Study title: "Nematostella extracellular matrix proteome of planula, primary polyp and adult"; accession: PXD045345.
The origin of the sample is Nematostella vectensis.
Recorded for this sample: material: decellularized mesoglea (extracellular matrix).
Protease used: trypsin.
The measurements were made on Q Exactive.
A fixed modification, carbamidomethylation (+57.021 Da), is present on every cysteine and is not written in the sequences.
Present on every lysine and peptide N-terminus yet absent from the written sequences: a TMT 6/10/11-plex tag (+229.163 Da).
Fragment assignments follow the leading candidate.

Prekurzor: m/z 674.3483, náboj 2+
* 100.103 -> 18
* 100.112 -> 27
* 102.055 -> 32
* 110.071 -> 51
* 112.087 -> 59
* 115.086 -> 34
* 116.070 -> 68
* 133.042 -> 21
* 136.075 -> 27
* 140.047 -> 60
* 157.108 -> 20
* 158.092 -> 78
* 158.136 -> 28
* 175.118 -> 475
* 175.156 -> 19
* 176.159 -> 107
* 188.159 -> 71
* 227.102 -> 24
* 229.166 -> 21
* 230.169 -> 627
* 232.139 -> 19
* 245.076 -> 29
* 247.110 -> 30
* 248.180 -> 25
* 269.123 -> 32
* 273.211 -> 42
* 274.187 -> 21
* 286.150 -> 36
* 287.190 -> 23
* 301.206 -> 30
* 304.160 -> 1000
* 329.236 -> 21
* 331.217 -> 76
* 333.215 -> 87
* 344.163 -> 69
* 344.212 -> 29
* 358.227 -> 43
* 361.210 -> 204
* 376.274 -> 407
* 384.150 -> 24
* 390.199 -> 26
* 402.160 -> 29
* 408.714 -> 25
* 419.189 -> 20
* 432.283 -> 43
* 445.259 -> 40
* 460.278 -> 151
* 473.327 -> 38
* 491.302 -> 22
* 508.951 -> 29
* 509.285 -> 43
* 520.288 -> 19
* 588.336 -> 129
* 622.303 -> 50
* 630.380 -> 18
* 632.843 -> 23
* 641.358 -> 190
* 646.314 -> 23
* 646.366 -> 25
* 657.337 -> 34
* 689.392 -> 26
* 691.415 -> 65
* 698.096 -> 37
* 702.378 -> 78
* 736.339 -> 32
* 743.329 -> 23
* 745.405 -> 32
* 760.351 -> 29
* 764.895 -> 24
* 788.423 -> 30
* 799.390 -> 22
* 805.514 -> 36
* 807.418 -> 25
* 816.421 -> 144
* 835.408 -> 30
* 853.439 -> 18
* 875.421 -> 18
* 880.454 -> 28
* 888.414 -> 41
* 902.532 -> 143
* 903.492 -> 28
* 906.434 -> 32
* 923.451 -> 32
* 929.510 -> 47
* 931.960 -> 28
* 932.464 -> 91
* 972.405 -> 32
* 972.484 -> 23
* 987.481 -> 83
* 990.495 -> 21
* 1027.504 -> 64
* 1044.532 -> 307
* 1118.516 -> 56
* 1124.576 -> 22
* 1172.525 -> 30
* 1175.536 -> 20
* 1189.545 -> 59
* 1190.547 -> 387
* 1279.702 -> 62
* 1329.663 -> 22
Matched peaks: 304.160 y2 | 230.169 whole tag | 175.118 y1 | 1044.532 b7 | 361.210 b1 | 460.278 b2 | 816.421 b5 | 588.336 b3 | 333.215 a1 | 987.481 y8 | 702.378 b4 | 158.092 y1-NH3 | 1027.504 b7-NH3 | 112.087 immonium R-NH3 | 929.510 b6 | 432.283 a2 | 888.414 y7 | 286.150 y2-H2O | 102.055 immonium E | 788.423 a5 | 402.160 y3-NH3 | 245.076 int. DE | 760.351 y6 | 743.329 y6-NH3 | 646.314 y5 | 799.390 b5-NH3 | 157.108 y1-H2O | 419.189 y3
Candidate: MVQNNLDER 99%
Modifications: only the fixed ones | Calculated mass: 1346.6815 Da | Precursor mass error: +0.4 ppm | Share of listed intensity explained: 53% | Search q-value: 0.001 | Protein: Pyruvate carboxylase (NEMVEDRAFT_v1g159334, A7RIZ0) | Residues: 879-887 | Organism: Nematostella vectensis | Precursor neutral mass: 1346.682 Da | Termini: one end was not made by the enzyme | Order not fixed by the main ion series: none